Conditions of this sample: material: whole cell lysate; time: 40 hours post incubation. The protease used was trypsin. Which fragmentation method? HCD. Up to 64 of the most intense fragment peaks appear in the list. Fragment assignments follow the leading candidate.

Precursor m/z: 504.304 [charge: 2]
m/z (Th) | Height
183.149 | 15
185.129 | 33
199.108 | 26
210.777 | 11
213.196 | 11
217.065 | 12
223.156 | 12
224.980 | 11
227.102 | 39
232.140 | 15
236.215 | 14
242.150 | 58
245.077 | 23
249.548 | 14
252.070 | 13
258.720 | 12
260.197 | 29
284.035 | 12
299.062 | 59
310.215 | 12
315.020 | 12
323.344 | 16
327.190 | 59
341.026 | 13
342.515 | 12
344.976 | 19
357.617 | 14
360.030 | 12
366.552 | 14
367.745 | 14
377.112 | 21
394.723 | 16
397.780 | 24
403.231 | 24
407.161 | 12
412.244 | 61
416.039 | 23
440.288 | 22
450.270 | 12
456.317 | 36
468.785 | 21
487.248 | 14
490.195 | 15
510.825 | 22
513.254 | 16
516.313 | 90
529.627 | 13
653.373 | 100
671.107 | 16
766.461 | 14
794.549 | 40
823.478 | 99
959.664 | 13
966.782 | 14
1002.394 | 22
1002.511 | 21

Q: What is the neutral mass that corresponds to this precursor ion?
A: With 1.00728 as the proton mass, (m/z − 1.00728) × 2 = 1006.593 Da.

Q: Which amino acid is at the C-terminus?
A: Arginine, symbol R.

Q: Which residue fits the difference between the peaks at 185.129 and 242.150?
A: The two peaks differ by 57.021; this matches glycine (G), residue mass 57.021.

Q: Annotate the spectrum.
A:
mz,ion
403.231,y3 +IDR
516.313,y4 +L
653.373,y5 +H
327.190,y5^2+
766.461,y6 +L
823.478,y7 +G
412.244,y7^2+
468.785,y8^2+ +L
185.129,b2 +AL
242.150,b3 +G

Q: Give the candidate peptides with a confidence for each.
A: ALGLHLIDR
Match probability: 0.99
Apparently also in the isolation window: M[+15.9949]NDLPEPLKPLVK (3+), giving b3 377.112, y4 456.317, b4 490.195, y7 794.549